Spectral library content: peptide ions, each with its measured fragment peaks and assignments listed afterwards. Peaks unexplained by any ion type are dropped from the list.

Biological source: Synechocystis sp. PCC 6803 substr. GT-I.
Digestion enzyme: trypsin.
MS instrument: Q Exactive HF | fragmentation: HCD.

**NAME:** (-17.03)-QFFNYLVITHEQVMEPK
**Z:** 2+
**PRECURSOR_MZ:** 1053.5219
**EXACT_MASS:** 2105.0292
          m/z    Intensität     Zuordnung
       147.11             6            y1
       226.16            10        y2-H2O
       244.17            58            y2
       262.12            20   internal-FN
       355.20            13        y3-H2O
       406.18            10            b3
       492.22            10            a4
       504.25             8            y4
       520.22            36            b4
       655.29            16            a5
       683.28           100            b5
       731.37             6            y6
       796.37            26            b6
       860.42             9            y7
       895.44             9            b7
       997.48            17            y8
      1045.01             6       p-NH3^2
      1098.53            38            y9
      1211.61            47           y10
      1310.68            36           y11
      1375.67             5           b11
      1423.76            20           y12
      1503.73             8           b12
      1602.80             9           b13
      1733.84             7           b14
      1862.88            18           b15
//
Chance of being right: 0.99

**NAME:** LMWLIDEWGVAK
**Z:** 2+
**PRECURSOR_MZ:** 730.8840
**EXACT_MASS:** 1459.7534
          m/z    Intensität     Zuordnung
       129.10             5        y1-H2O
       147.11             9            y1
       159.09           100         imm W
       217.14            51            a2
       218.15            14            y2
       245.13            24            b2
       272.18            32 internal-WL-CO
       290.13             6 internal-MW-CO
       300.17            19   internal-WL
       317.22             5            y3
       318.13             9   internal-MW
       374.24            18            y4
       413.25             4  internal-WLI
       431.21            34            b3
       488.18             7 internal-DEWG
       544.29            10            b4
       560.32            17            y5
       689.36            14            y6
       804.39            39            y7
       917.47            69            y8
      1030.56            43            y9
      1216.64            32           y10
//
Chance of being right: 0.99

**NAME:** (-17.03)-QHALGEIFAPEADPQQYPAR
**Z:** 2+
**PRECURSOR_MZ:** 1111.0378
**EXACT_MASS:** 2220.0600
          m/z    Intensität     Zuordnung
       157.13            10 internal-AL-CO
       175.12             7            y1
       185.13            18   internal-AL
       249.10            17            b2
       320.14            43            b3
       343.21            14            y3
       405.22            16            a4
       433.22            27            b4
       490.24            24            b5
       506.27             8            y4
       591.29            12            a6
       619.28            89            b6
       704.37            14            a7
       732.37            52            b7
       851.44             9            a8
       859.44           100            y7
       879.44            33            b8
       950.47            27            b9
      1045.51             7            y9
      1271.60           100           y11
      1342.64            40           y12
      1489.71            46           y13
      1602.79            18           y14
      1788.86            14           y16
//
Chance of being right: 0.99

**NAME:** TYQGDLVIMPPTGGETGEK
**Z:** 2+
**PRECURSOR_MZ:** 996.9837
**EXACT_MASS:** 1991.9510
          m/z    Intensität     Zuordnung
       237.12             6            a2
       265.12             3            b2
       286.14             2  internal-GDL
       292.13             3   internal-YQ
       301.11             5  internal-QGD
       353.18             2 internal-PPTG
       385.21             3 internal-GDLV
       393.18             3            b3
       414.20             3 internal-QGDL
       434.22             2            y4
       464.18             2 internal-YQGD
       547.22             4        b5-H2O
       565.23             4            b5
       660.30             6        b6-H2O
       677.31             3            y7
       678.31             5            b6
       759.37             7        b7-H2O
       760.36             2        b7-NH3
       777.38             8            b7
       872.45             3        b8-H2O
       875.41             7            y9
       954.45             5       y10-H2O
       972.46           100           y10
      1003.49             2        b9-H2O
      1103.50            31           y11
      1216.59            26           y12
      1315.66            12           y13
      1428.74             3           y14
      1600.80             4           y16
//
Chance of being right: 0.99

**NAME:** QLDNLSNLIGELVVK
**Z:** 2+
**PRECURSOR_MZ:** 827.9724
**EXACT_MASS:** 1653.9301
          m/z    Intensität     Zuordnung
       129.10            13        y1-H2O
       147.11            32            y1
       201.12            14   internal-LS
       214.16            54            a2
       225.12            16        b2-NH3
       230.08            16   internal-DN
       242.15            28            b2
       246.18            41            y2
       345.25            14            y3
       454.19            29        b4-NH3
       458.33            16            y4
       567.28            44        b5-NH3
       644.40            76            y6
       757.48            39            y7
       870.57            18            y8
       881.44            21        b8-NH3
       984.61            39            y9
      1071.64           100           y10
      1179.60            82       b11-H2O
      1184.73            18           y11
      1292.69            18       b12-H2O
      1413.80            38           y13
//
Chance of being right: 0.99